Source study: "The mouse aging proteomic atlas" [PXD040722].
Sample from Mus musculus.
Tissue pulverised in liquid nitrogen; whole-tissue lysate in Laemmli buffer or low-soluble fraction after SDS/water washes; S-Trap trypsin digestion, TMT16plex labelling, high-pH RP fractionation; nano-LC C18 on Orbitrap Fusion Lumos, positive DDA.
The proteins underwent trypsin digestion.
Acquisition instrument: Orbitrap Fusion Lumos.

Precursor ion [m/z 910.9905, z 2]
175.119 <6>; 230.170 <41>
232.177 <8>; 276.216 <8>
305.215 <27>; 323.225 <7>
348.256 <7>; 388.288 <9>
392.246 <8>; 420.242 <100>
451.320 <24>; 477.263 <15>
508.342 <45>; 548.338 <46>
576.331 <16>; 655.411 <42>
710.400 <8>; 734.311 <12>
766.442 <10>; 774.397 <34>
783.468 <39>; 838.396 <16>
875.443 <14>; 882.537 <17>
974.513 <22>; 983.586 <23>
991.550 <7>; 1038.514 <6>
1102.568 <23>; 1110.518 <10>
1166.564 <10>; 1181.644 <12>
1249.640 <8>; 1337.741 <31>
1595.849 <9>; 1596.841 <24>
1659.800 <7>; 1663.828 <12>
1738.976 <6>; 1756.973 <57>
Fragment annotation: {"451.320": "y1", "508.342": "y2", "655.411": "y3", "783.468": "y4", "882.537": "y5", "983.586": "y6", "420.242": "b1", "477.263": "b2", "576.331": "b3", "838.396": "b5", "1038.514": "b7", "1166.564": "b8", "766.442": "y4-NH3", "1181.644": "y8-CH4SO", "1337.741": "y10-CH4SO", "774.397": "b5-CH4SO", "875.443": "b6-CH4SO", "974.513": "b7-CH4SO", "1102.568": "b8-CH4SO", "1249.640": "b9-CH4SO", "392.246": "a1", "548.338": "a3", "305.215": "intact tag"}
Putative IDs: {"[TMTpro]-N[Deamidated]GVM[Oxidation]DTVQFGK[TMTpro]": "99%"}
Molecular formula: C67[13C]14H131N15[15N]4O25S
Mass error: +1.6 ppm
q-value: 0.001
Source protein: MICOS complex subunit Mic27 (Apool, Q78IK4)
Protein positions: 88-98